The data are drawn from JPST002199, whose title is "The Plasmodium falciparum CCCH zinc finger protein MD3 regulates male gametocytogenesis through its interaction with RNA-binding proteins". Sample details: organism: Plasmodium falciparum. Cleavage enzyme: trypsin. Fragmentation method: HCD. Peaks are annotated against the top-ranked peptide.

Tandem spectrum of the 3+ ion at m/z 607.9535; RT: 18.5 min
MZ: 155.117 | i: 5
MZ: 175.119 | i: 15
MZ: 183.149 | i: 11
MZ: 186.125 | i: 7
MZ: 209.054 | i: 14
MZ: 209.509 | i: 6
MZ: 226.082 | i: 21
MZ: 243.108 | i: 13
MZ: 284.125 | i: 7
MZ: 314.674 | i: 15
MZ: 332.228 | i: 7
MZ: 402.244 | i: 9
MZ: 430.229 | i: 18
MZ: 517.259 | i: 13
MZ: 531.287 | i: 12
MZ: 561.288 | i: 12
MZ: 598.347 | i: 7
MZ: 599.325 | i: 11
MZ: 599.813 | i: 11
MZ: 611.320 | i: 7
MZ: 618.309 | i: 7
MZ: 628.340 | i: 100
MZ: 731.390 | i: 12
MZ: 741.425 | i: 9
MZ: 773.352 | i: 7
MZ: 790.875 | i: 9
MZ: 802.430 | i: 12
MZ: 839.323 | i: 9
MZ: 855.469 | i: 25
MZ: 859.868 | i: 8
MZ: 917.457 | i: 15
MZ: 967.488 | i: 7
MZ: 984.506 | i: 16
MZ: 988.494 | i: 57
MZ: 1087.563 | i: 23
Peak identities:
175.119	y1
402.244	y3
531.287	y4
628.340	y5
314.674	y5++
741.425	y6
855.469	y7
984.506	y8
561.288	y9++
243.108	b2
611.320	y5-NH3
967.488	y8-NH3
226.082	b2-NH3
Proposed sequence: NQNQTDHENLPEQVR - 0.99
PTMs: none
Error: -0.8 ppm
Explained intensity: 49%
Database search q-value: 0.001
Measured neutral mass: 1820.839 Da